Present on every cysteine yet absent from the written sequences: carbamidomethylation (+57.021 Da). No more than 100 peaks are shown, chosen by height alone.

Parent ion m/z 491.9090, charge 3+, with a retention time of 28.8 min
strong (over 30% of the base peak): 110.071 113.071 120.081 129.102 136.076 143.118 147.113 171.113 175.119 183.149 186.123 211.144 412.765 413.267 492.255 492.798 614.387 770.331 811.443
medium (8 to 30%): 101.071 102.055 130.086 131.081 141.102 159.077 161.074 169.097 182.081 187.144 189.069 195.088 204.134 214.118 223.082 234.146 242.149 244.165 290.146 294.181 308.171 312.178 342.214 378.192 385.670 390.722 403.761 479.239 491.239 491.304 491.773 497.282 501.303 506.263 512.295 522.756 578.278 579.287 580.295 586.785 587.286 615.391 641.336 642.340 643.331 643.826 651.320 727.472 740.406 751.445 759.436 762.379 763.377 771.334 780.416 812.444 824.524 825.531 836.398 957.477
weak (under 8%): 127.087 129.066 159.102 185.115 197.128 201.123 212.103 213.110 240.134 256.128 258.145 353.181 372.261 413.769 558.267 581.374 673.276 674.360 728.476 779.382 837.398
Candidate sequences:
1. GMLGASPNRPDSSGK (probable)
Elemental formula: C59H100N20O22S | Monoisotopic mass: 1472.7042 Da | Precursor mass error: +0.7 ppm | Backbone bonds with an ion: 8 of 14 | Protein match: Protein FAM219B (FAM219B, Q5XKK7) | Protein positions: 86-100 | Taxon: Homo sapiens | Measured neutral mass: 1472.705 Da | Order not shown by the fragments: G1-M2, P7-D11
Peak annotations:
  129.102 y1-H2O+
  130.086 y1-NH3+
  147.113 y1+
  161.074 a2+
  186.123 y2-H2O+
  189.069 b2+
  204.134 y2+
  378.192 y4+
  479.239 y9++
  522.756 y10++
  558.267 y11++
  578.278 y12-NH3++
  586.785 y12++
  587.286 y12++ iso1
  643.331 y13++
  957.477 y9+
Likely also present: SAPILEKPK, 2+, precursor 491.80. Ions: b2+ 159.077, y2+ 244.165, b3+ 256.128, y3+ 372.261, y4+ 501.303, y5+ 614.387, y6+ 727.472, y7+ 824.524

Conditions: Sample from Homo sapiens. Sample details: strain: VCaP; material: prostate cancer cell line. Proteolytic enzyme: trypsin. Fragmentation by HCD; spectra measured on Q Exactive Plus.